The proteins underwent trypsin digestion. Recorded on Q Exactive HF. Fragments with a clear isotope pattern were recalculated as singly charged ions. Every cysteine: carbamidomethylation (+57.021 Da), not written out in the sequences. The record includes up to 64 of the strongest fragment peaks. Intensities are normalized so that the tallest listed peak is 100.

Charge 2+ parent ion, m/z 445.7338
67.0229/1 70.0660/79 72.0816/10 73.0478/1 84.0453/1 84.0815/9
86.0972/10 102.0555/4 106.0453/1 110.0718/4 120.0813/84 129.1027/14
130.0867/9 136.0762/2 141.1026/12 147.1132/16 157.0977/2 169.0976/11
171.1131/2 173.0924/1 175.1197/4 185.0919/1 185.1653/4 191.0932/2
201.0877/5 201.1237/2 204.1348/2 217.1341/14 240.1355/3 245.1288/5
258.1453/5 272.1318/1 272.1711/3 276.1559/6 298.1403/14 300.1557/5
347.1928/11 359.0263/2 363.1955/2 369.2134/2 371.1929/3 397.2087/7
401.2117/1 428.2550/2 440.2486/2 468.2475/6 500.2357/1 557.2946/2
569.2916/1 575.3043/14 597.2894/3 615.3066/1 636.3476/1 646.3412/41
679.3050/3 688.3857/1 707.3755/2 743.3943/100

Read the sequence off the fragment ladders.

The precursor has m/z 445.7338 and charge 2+, which gives a neutral mass of 889.453 Da.

Here is the y series, read from the C-terminus and starting from water plus a proton (19.018):
y1 147.1132: +128.0954 = K
y2 276.1559: +129.0427 = E
y3 347.1928: +71.0369 = A
y5 575.3043: +228.1115 = a gap that fits D + L/I, or E + V, or M + P (order open)
y6 646.3412: +71.0369 = A
y7 743.3943: +97.0531 = P
Going from the last y ion to the whole peptide (MH+): 147.07 = F

What the steps support is FPA<gap 228.1115>AEK; they leave the rest open.

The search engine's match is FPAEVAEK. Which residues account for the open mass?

228.1115: EV, 228.111 by calculation
The whole peptide comes to 889.455 Da, against 889.453 measured.

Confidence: high, 99%
Assigned peaks:
  743.3943 y_7
  120.0813 immonium F
  70.0660 immonium P
  646.3412 y_6
  147.1132 y_1
  217.1341 a_2
  575.3043 y_5
  129.1027 y_1-H2O
  298.1403 internal PAE
  141.1026 internal PA-CO
  347.1928 y_3
  169.0976 internal PA
  72.0816 immonium V
  130.0867 y_1-NH3
  84.0815 immonium K-NH3
  397.2087 internal PAEV
  468.2475 internal PAEVA
  276.1559 y_2
  258.1453 y_2-H2O
  201.0877 internal AE
  300.1557 internal AEV
  245.1288 b_2
  102.0555 immonium E
  597.2894 internal PAEVAE
  371.1929 internal AEVA
  428.2550 y_4-H2O
  557.2946 y_5-H2O
  171.1131 internal VA
  363.1955 y_7-H2O(2+)
  84.0453 immonium E-H2O
  173.0924 internal AE-CO